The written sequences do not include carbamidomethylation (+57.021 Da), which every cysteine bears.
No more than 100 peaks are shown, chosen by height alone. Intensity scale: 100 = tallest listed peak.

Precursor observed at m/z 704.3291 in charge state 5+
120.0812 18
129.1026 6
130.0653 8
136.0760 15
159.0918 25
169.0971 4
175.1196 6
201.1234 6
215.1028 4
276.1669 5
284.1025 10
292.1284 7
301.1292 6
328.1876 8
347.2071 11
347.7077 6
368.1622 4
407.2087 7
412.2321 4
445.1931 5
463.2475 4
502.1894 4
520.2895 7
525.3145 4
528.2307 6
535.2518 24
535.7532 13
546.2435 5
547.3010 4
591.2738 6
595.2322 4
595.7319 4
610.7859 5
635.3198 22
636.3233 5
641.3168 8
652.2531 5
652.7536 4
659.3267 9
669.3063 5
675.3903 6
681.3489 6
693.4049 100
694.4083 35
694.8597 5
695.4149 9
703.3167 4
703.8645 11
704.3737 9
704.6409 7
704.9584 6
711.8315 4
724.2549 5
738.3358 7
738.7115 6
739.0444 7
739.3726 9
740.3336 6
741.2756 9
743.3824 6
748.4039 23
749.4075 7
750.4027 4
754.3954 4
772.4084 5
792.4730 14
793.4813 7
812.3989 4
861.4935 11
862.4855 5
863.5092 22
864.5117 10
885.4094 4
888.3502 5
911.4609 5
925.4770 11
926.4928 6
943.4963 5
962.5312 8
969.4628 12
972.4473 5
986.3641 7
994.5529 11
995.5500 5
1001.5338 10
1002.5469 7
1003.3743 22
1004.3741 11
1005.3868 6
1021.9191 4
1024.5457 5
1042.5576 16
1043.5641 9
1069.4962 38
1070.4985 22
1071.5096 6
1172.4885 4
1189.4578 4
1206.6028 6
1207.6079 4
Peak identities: 412.2321 is y4+, 525.3145 is y5+ +L, 693.4049 is y7+ +PA, 347.2071 is y7++, 792.4730 is y8+ +V, 863.5092 is y9+ +A, 994.5529 is y10+ +M, 681.3489 is y13++ +GFY, 738.7115 is y21+++, 595.7319 is b9++, 129.1026 is y1-H2O+, 724.2549 is b6-H2O+, 986.3641 is b8-H2O+, 1172.4885 is b20-NH3++, 368.1622 is int GFY, 547.3010 is int PALAGH, 120.0812 is immonium F, 136.0760 is immonium Y, 159.0918 is immonium W, 347.7077 is y7++ iso1, 694.4083 is y7+ iso1, 695.4149 is y7+ iso2, 739.0444 is y21+++ iso1, 739.3726 is y21+++ iso2, 793.4813 is y8+ iso1, 864.5117 is y9+ iso1, 995.5500 is y10+ iso1
Best hit: (-17.03)-QDREDDFDWNPADRDNAIGFYMAVPALAGHK
Estimated confidence: 0.90
Mass error: +8.5 ppm
Intensity explained: 38%
Bonds covered: 9 of 30
Protein's organism: Homo sapiens
Neutral mass: 3516.609 Da
Order taken from the database: Q1-W9, P11-I18, G19-Y21, P25-A26, A28-K31

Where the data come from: Species of origin: Homo sapiens. Proteolytic enzyme: trypsin. Which fragmentation method? HCD.